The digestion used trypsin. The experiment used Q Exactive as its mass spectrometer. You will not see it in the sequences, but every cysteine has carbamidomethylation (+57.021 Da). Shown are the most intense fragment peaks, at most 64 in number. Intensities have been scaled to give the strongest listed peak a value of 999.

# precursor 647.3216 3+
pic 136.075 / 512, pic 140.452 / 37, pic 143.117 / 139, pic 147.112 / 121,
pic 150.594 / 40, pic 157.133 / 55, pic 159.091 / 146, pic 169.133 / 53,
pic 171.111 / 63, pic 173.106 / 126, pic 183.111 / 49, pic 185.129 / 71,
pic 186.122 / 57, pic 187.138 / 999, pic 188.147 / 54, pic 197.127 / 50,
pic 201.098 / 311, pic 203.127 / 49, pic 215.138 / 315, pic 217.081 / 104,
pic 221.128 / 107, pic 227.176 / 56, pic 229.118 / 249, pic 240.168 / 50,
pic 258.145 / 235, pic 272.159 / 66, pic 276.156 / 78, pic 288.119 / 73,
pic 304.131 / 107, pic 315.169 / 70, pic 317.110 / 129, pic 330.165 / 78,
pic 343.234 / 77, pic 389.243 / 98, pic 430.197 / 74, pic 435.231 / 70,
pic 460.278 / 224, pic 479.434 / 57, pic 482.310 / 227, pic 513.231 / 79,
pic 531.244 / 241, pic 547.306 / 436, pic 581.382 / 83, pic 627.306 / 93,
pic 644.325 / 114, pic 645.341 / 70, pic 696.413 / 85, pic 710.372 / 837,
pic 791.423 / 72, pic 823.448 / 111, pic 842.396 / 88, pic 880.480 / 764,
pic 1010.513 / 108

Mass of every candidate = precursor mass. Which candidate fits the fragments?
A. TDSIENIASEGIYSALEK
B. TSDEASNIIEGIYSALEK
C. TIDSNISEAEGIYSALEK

TIDSNISEAEGIYSALEK, candidate C.

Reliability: 99%
Fragment assignments: 136.08: imm. Y | 143.12: GI-CO internal | 147.11: y1 | 157.13: AL-CO internal | 171.11: GI internal | 185.13: AL internal | 197.13: b2-H2O | 215.14: b2 | 217.08: SE internal | 229.12: ID internal | 258.15: y2-H2O | 272.16: SAL internal | 276.16: y2 | 288.12: SEA internal | 315.17: SNI internal | 317.11: DSN internal | 330.17: b3 | 389.24: y3 | 460.28: y4 | 513.23: b5-H2O | 531.24: b5 | 547.31: y5 | 627.31: b6-NH3 | 644.33: b6 | 710.37: y6 | 823.45: y7 | 842.40: b8-H2O | 880.48: y8